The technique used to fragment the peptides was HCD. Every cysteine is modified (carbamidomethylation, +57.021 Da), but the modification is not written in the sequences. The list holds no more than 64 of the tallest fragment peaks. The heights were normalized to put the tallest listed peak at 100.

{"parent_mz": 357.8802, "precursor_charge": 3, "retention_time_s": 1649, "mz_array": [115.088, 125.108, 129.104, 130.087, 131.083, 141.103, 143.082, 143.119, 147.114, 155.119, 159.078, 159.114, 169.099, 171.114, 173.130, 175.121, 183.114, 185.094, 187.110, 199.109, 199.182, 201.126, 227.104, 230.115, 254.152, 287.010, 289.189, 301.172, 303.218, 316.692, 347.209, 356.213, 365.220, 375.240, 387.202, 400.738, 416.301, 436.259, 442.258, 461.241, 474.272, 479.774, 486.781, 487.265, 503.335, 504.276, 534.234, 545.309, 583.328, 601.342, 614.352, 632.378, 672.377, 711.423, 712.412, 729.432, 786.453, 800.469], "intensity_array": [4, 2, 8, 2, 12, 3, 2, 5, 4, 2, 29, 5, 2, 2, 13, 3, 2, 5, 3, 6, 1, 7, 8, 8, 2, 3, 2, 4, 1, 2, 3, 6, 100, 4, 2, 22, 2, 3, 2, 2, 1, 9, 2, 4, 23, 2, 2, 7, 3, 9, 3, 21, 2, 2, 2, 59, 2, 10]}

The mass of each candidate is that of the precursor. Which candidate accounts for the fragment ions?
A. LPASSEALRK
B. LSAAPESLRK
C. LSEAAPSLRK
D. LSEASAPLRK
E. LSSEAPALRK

B

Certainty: 99%
Ions assigned: y1 = 147.114; y2 = 303.218; y3 = 416.301; y4 = 503.335; y5 = 632.378; y5++ = 316.692; y6 = 729.432; y6++ = 365.220; y7 = 800.469; y7++ = 400.738; y8++ = 436.259; y9++ = 479.774; b2 = 201.126; y1-H2O = 129.104; y1-NH3 = 130.087; y6-H2O = 711.423; y6-H2O++ = 356.213; b2-H2O = 183.114; b3-H2O = 254.152; a2 = 173.130; int AA-CO = 115.088; int SA-CO = 131.083; int AP-CO = 141.103; int AA = 143.082; int SA = 159.078; int AP = 169.099; int PE-CO = 199.109; int PE = 227.104; int SAA = 230.115; int PESLR = 583.328